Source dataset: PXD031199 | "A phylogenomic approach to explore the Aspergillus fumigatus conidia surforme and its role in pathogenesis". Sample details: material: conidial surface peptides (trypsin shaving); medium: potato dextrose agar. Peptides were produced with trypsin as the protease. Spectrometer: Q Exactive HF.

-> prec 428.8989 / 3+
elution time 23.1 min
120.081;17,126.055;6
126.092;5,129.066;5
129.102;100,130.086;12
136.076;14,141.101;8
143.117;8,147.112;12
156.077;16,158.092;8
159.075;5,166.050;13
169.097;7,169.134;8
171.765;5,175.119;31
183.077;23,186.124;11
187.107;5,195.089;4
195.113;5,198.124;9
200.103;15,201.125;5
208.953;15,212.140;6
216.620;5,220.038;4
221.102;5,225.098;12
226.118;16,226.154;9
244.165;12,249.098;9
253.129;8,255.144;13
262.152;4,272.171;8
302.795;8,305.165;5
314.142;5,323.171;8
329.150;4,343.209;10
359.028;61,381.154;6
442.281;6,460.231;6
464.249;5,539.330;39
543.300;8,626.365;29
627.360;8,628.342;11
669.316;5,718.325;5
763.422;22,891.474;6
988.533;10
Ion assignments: y1 +R at 175.119 | y2 +P at 272.171 | y3 +A at 343.209 | y4 +V at 442.281 | y5 +P at 539.330 | y6 +S at 626.365 | y7 +H at 763.422 | y8 +Q at 891.474 | y9 +P at 988.533 | y10(2+) +P at 543.300 | b2 +AQ at 200.103 | y1-17 at 158.092 | y2-17 at 255.144 | b2-17 at 183.077 | internal-QPP at 323.171 | internal-PPQH at 460.231
Possible peptides:
1. AQPPQHSPVAPR (almost certain)
Elemental formula: C56H89N19O16 | Intensity explained: 32% | Bond coverage: 10 of 11 | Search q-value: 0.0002 | Measured neutral mass: 1283.675 Da | Stretches of unproven order: A1-Q2